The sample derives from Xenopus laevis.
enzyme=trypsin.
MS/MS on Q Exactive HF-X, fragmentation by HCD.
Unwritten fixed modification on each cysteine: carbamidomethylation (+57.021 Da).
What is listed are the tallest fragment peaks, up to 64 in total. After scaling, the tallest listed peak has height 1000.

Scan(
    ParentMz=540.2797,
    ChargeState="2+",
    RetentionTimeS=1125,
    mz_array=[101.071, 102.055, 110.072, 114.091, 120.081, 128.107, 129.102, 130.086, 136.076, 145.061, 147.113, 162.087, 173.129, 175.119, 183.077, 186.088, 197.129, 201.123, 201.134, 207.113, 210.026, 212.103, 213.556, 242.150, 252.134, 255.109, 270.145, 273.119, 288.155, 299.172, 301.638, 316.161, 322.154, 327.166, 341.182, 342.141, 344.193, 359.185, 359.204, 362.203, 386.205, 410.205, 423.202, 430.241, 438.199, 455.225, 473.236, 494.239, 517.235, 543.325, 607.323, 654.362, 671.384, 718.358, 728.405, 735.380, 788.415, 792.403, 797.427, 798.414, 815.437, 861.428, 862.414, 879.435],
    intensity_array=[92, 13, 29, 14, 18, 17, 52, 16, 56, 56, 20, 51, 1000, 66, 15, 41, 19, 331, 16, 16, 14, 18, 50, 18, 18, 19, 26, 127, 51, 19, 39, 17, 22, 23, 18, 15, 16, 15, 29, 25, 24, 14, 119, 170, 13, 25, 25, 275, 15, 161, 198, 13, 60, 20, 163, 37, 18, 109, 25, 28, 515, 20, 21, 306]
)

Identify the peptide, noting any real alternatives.
SLSGQIATM(ox)R (0.99)

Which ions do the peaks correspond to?
a(2) 173.13
y(8)-CH4SO 815.44
b(2) 201.12
y(8) 879.44
y(4) 494.24
y(5) 607.32
y(4)-CH4SO 430.24
y(7)-CH4SO 728.41
y(5)-CH4SO 543.33
internal-SGQ 273.12
y(3) 423.20
y(7) 792.40
immonium Q 101.07
y(1) 175.12
y(6)-CH4SO 671.38
internal-SG 145.06
b(3) 288.16
internal-GQ 186.09
y(6) 735.38
y(3)-CH4SO 359.20
b(3)-H2O 270.15
b(5) 473.24
b(5)-H2O 455.23
internal-LSGQ 386.21
b(4)-H2O 327.17
y(2) 322.15
y(8)-NH3 862.41
y(8)-H2O 861.43
y(6)-NH3 718.36
internal-GQI 299.17
internal-SGQ-H2O 255.11
internal-QI 242.15
y(6)-H2O++ 359.19

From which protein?
Collagen alpha-1(II) chain (col5a2.L, A0A8J0TVM2), residues 1265 to 1274; number of other genes with the same peptide: 1.

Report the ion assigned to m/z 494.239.
Peak at m/z 494.239, assigned y(4): the last 4 residues (ATMR), charge 1+.

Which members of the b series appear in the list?
b2, b3 and b5.

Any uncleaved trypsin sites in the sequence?
No missed cleavages.